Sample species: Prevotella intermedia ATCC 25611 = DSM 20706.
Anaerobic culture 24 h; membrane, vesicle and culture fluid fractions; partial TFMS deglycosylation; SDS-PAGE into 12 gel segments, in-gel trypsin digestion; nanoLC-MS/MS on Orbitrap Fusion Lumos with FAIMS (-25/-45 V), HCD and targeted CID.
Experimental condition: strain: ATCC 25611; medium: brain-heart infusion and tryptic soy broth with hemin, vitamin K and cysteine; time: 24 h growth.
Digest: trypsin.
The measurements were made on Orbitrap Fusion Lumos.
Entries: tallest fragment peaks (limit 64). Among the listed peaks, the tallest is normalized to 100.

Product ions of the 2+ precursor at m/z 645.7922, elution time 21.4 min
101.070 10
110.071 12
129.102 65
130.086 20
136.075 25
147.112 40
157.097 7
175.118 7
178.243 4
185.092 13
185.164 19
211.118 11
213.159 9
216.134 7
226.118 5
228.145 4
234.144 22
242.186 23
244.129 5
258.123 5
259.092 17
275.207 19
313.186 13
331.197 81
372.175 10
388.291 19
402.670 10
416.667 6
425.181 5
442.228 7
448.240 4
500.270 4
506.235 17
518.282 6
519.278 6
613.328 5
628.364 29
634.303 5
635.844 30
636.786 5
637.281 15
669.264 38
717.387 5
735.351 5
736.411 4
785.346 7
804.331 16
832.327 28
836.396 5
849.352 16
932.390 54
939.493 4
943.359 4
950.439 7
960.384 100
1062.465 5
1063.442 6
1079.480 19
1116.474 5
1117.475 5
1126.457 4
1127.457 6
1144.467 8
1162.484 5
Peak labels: y1 (147.11) | y2 (234.14) | y3 (331.20) | y6 (785.35) | y8 (1063.44) | b2 (228.15) | b4 (506.24) | b5 (669.26) | b6 (832.33) | b6^2 (416.67) | b7 (960.38) | b9 (1144.47) | y1-18 (129.10) | y1-17 (130.09) | y2-18 (216.13) | y3-18 (313.19) | y4-17 (442.23) | b2-17 (211.12) | b7-17 (943.36) | b9-18 (1126.46) | a6 (804.33) | a7 (932.39) | a9 (1116.47) | precursor-18^2 (636.79) | precursor-17^2 (637.28) | internal PS-28 (157.10) | internal PS (185.09) | internal QP (226.12) | imm(Q) (101.07) | imm(Y) (136.08) | a9 M+1 (1117.48)
Top hit: ARYDM(+31.99)YQPSK
Est. probability: 0.90
PTMs: dioxidation on M5
Calculated monoisotopic mass: 1289.5710 Da
Precursor mass error: -0.9 ppm
Backbone bonds with an ion: 7 of 9
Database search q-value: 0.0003
Order not fixed by the main ion series: A1-R2, Y3-D4